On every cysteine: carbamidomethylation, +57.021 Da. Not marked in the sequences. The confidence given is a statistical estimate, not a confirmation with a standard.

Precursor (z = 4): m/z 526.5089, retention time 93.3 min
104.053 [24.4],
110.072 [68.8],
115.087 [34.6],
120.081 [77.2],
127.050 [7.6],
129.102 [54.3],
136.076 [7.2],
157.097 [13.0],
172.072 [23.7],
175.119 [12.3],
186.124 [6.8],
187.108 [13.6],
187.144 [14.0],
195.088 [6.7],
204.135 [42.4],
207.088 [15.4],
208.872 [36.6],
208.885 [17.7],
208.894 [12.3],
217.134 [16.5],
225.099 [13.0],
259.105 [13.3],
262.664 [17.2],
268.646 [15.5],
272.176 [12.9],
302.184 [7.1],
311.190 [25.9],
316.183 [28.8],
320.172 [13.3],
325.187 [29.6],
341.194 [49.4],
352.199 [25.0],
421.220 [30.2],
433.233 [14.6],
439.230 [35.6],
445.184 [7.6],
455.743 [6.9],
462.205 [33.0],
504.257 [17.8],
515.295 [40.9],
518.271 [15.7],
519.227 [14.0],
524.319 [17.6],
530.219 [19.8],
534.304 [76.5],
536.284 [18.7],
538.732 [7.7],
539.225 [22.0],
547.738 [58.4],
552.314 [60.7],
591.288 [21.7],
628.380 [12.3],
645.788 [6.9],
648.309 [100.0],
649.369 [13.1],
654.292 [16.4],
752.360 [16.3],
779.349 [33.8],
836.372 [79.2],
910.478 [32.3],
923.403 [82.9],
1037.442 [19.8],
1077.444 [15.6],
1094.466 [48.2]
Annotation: 204.135: y2 +GK | 341.194: y3 +H | 504.257: y4 +Y | 591.288: y5 +S | 648.309: y6 +G | 779.349: y7 +M | 836.372: y8 +G | 923.403: y9 +S | 462.205: y9^2+ | 1037.442: y10 +N | 519.227: y10^2+ | 1094.466: y11 +G | 547.738: y11^2+ | 654.292: y14^2+ +GGV | 352.199: b3 +TLH | 439.230: b4 +S | 552.314: b5 +L | 649.369: b6 +P | 325.187: b6^2+ | 910.478: b9 +FGG | 455.743: b9^2+ | 129.102: y1-H2O | 186.124: y2-H2O | 187.108: y2-NH3 | 1077.444: y11-NH3 | 538.732: y11-H2O^2+ | 539.225: y11-NH3^2+ | 421.220: b4-H2O | 534.304: b5-H2O | 316.183: b6-H2O^2+ | 187.144: a2 | 524.319: a5 | 157.097: internal GV | 172.072: internal GN | 195.088: internal HG | 207.088: internal HS-H2O | 225.099: internal HS | 259.105: internal GNS | 445.184: internal GSYH | 104.053: M immonium | 110.072: H immonium | 120.081: F immonium | 136.076: Y immonium
Assignment: TLHSLPFGGVGNSGMGSYHGK
Posterior probability: 99%
Molecular formula: C92H139N27O28S
Bond coverage: 16 of 20
Residues whose order the peaks leave open: T1-H3, G20-K21

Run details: Species sampled: Homo sapiens. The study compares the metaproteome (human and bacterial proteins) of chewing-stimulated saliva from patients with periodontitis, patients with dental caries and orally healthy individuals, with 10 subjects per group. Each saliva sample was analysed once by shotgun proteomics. Sample details: material: stimulated saliva; extract: LysC and trypsin digest; method: nano-LC C18 reversed phase, Q Exactive HF, top12 DDA HCD. Fragment ions were generated by HCD.